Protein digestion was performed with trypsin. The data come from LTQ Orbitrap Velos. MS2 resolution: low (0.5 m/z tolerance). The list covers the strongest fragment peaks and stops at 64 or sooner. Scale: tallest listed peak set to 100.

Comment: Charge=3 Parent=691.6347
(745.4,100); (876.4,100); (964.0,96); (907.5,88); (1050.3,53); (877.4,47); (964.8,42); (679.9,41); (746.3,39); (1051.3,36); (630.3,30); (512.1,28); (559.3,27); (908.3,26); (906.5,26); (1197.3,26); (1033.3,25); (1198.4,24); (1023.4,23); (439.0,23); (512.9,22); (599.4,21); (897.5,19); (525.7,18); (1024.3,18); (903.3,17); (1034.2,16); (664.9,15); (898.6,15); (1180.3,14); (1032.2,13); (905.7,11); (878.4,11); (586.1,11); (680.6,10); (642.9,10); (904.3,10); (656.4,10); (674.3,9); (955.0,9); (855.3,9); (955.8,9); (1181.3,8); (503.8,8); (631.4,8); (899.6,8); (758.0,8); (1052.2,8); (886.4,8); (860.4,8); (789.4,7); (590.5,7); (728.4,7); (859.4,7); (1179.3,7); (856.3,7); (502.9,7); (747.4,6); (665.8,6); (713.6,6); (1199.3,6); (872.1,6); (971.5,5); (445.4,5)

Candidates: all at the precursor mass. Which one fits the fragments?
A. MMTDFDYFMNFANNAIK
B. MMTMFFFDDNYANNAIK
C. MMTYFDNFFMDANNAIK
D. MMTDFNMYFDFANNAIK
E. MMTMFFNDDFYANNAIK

C. b and y ions matched in the spectrum: 9 for A, 11 for B, 18 for C, 8 for D and 10 for E.

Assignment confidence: 99%
Labelled peaks: {"745.4": "y7", "876.4": "y8", "964.0": "b16^2", "907.5": "b15^2", "1050.3": "b8", "877.4": "y8 isotope", "746.3": "y7 isotope", "1051.3": "b8 isotope", "630.3": "y6", "512.1": "y9^2", "559.3": "y5", "1197.3": "b9", "1198.4": "b9 isotope", "1023.4": "y9", "439.0": "y8^2", "599.4": "b9^2", "525.7": "b8^2", "1024.3": "y9 isotope", "903.3": "b7", "664.9": "b10^2", "586.1": "y10^2", "642.9": "y11^2", "904.3": "b7 isotope", "674.3": "b5", "955.0": "b16-H2O^2", "855.3": "y14^2", "631.4": "y6 isotope", "758.0": "b12^2", "886.4": "b7-NH3", "728.4": "y7-NH3", "859.4": "y8-NH3", "971.5": "y16^2", "445.4": "y4"}